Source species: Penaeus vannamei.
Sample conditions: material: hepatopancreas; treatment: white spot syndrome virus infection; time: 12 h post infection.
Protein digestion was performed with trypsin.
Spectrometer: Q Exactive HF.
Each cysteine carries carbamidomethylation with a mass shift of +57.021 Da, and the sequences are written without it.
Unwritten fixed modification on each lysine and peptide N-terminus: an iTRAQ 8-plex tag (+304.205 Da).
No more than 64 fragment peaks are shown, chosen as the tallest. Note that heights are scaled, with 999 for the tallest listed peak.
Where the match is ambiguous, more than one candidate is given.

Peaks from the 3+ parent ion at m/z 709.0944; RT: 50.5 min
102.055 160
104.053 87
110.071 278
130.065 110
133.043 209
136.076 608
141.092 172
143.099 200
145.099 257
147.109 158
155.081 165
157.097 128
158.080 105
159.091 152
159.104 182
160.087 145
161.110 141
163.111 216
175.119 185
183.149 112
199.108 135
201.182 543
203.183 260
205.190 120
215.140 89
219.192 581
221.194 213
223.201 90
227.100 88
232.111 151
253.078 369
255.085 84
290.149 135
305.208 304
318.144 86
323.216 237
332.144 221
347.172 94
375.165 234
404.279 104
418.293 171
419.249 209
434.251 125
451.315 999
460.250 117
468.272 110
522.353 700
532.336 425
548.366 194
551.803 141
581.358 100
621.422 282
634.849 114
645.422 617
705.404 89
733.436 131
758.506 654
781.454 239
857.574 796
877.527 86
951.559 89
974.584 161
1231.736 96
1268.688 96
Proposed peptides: {"NIIIVPGYGLCVAK": "confident"}
Modified residues: only the fixed ones
Elemental formula: C84[13C]14H165N23[15N]2O24S
Theoretical neutral mass: 2124.2590 Da
Precursor error: +1.1 ppm
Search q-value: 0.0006
Precursor neutral mass: 2124.261 Da
Order not fixed by the main ion series: P6-Y8
Explained peaks:
102.055 160 ?
104.053 87 ?
110.071 278 ?
130.065 110 ?
133.043 209 C(cam) immonium
136.076 608 Y immonium
141.092 172 ?
143.099 200 ?
145.099 257 ?
147.109 158 ?
155.081 165 internal PG
157.097 128 ?
158.080 105 ?
159.091 152 ?
159.104 182 ?
160.087 145 ?
161.110 141 ?
163.111 216 ?
175.119 185 ?
183.149 112 ?
199.108 135 ?
201.182 543 ?
203.183 260 ?
205.190 120 ?
215.140 89 ?
219.192 581 ?
221.194 213 ?
223.201 90 ?
227.100 88 ?
232.111 151 ?
253.078 369 ?
255.085 84 ?
290.149 135 ?
305.208 304 ?
318.144 86 internal PGY
323.216 237 ?
332.144 221 ?
347.172 94 ?
375.165 234 internal PGYG
404.279 104 ?
418.293 171 ?
419.249 209 b1
434.251 125 ?
451.315 999 y1
460.250 117 ?
468.272 110 ?
522.353 700 y2
532.336 425 b2
548.366 194 ?
551.803 141 ?
581.358 100 ?
621.422 282 y3
634.849 114 y9(2+)
645.422 617 b3
705.404 89 ?
733.436 131 ?
758.506 654 b4
781.454 239 y4
857.574 796 b5
877.527 86 ?
951.559 89 y6
974.584 161 ?
1231.736 96 b9
1268.688 96 y9